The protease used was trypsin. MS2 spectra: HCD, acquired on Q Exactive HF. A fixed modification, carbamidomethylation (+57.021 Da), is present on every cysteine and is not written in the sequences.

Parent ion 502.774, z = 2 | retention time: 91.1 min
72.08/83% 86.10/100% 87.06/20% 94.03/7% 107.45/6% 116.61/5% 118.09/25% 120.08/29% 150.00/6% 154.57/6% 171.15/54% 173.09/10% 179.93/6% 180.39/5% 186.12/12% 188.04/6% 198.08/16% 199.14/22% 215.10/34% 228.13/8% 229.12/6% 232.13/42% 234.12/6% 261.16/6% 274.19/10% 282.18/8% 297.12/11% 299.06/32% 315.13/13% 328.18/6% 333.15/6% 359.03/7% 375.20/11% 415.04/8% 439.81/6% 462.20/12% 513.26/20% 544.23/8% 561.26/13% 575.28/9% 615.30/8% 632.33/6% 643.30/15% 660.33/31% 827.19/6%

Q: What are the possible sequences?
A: VVEANFLNV
Conf.: 0.99
Other possibilities: n/a

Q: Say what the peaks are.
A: 72.08 (Imm-V) | 86.10 (Imm-L/I) | 87.06 (Imm-N) | 118.09 (y1) | 120.08 (Imm-F) | 171.15 (a2) | 199.14 (b2) | 215.10 (y2-NH3) | 228.13 (internal LN) | 229.12 (internal VE) | 232.13 (y2) | 297.12 (internal EAN-H2O) | 315.13 (internal EAN) | 328.18 (b3) | 333.15 (internal ANF) | 375.20 (internal NFL) | 462.20 (internal EANF) | 513.26 (b5) | 643.30 (b6-NH3) | 660.33 (b6)

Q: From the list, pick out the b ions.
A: b2, b3, b5 and b6.